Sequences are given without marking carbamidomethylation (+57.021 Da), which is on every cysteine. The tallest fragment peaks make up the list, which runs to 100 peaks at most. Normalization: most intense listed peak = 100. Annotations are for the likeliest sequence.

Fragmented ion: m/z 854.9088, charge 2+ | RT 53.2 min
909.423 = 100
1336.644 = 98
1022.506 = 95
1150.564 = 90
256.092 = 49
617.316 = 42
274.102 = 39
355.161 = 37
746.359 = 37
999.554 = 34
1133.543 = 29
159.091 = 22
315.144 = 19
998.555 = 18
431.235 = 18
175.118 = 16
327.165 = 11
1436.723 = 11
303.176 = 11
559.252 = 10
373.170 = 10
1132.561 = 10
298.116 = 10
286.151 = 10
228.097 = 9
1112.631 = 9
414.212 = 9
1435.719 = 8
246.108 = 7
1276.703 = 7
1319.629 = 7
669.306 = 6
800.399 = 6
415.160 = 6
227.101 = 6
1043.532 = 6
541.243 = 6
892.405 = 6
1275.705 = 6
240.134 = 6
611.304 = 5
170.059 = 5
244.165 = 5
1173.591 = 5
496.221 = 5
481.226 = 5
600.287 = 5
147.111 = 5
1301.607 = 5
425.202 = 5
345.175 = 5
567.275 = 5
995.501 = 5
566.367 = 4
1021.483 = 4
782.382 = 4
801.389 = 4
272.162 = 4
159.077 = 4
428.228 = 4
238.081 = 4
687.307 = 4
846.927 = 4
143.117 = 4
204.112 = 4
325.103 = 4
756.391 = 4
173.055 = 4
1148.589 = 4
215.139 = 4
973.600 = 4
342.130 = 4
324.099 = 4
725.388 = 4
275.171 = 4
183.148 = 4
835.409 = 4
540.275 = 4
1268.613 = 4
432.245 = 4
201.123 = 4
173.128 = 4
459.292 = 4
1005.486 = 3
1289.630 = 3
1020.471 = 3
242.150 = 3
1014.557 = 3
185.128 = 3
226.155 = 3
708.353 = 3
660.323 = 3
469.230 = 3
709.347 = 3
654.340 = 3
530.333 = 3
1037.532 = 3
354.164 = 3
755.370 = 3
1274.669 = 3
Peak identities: {"175.118": "y1", "303.176": "y2", "431.235": "y3", "617.316": "y4", "746.359": "y5", "909.423": "y6", "1022.506": "y7", "1150.564": "y8", "1336.644": "y9", "1435.719": "y10", "173.055": "b2", "274.102": "b3", "373.170": "b4", "559.252": "b5", "687.307": "b6", "800.399": "b7", "286.151": "y2-NH3", "414.212": "y3-NH3", "600.287": "y4-NH3", "892.405": "y6-NH3", "1005.486": "y7-NH3", "1132.561": "y8-H2O", "1133.543": "y8-NH3", "567.275": "y8-NH3++", "1319.629": "y9-NH3", "660.323": "y9-NH3++", "709.347": "y10-H2O++", "256.092": "b3-H2O", "355.161": "b4-H2O", "541.243": "b5-H2O", "669.306": "b6-H2O", "782.382": "b7-H2O", "246.108": "a3", "345.175": "a4", "159.077": "int. GT", "173.128": "int. TV-CO", "201.123": "int. TV", "242.150": "int. QL", "315.144": "int. WQ", "428.228": "int. WQL", "159.091": "immonium W", "1436.723": "y10 M+1"}
Interpretation: DGTVWQLYEWQQR, probability 0.99
Modified residues: none; Molecular formula: C78H109N21O23; Calculated mass: 1707.8005 Da; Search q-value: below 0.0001; Observed mass: 1707.803 Da

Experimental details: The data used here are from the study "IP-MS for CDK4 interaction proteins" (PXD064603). This sample is of Homo sapiens origin. Flag immunoprecipitation-mass spectrometry was used to find proteins that interact with CDK4, seeking deubiquitinases that control CDK4 stability. HEK-293T cells were transfected with Flag-tagged CDK4 or an empty Flag vector and the anti-Flag pull-downs were compared. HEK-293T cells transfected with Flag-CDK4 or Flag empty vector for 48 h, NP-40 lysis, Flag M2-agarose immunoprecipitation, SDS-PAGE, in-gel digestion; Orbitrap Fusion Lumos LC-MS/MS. Sample details: strain: HEK-293T; material: cells; genotype: Flag-CDK4 overexpression; treatment: anti-Flag immunoprecipitation; time: 48 h after transfection; extract: Flag M2-agarose pull-down, SDS-PAGE. Peptides were generated by digestion with trypsin. Precursors were fragmented using HCD; instrument: Orbitrap Fusion Lumos.